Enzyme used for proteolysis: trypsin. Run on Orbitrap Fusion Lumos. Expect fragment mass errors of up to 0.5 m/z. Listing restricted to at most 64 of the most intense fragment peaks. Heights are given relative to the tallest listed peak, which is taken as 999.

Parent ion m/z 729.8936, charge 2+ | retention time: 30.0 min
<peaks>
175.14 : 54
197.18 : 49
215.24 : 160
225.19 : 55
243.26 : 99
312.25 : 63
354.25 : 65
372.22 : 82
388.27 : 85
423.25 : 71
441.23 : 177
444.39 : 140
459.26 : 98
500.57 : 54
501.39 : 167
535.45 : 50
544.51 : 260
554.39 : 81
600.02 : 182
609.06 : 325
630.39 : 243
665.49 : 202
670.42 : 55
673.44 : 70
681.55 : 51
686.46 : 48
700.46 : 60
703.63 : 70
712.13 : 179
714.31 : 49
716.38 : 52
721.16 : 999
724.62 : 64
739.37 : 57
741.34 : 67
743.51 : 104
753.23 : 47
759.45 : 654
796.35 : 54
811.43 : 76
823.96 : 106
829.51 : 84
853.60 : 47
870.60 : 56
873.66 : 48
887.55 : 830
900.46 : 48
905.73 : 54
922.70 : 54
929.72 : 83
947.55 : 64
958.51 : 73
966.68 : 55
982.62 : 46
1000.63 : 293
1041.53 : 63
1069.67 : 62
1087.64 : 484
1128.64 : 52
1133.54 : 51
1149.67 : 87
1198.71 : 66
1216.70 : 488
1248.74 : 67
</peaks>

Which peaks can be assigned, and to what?
175.14 → y1
215.24 → a2
225.19 → b2-H2O
243.26 → b2
354.25 → b3-H2O
372.22 → b3
388.27 → y4
441.23 → b4-H2O
444.39 → y8++
459.26 → b4
501.39 → y5
544.51 → y10++
554.39 → b5-H2O
600.02 → y11-H2O++
609.06 → y11++
630.39 → y6
665.49 → y12++
700.46 → b6
721.16 → precursor-H2O++
741.34 → y7-H2O
759.45 → y7
811.43 → b7-H2O
829.51 → b7
870.60 → y8-NH3
887.55 → y8
958.51 → b8
982.62 → y9-H2O
1000.63 → y9
1069.67 → y10-H2O
1087.64 → y10
1198.71 → y11-H2O
1216.70 → y11

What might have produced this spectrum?
EIESLKEELAAAR
P(correct): 99%
Also possible: none close

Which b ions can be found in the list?
b2, b3, b4, b6, b7 and b8.

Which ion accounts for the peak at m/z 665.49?
m/z 665.49 = y12++; the last 12 residues (IESLKEELAAAR), charge 2+.

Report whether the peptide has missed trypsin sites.
Missed cleavage count: 1; located after K6.

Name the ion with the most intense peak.
The peak at m/z 721.16 belongs to precursor-H2O++, i.e. the whole peptide after loss of water.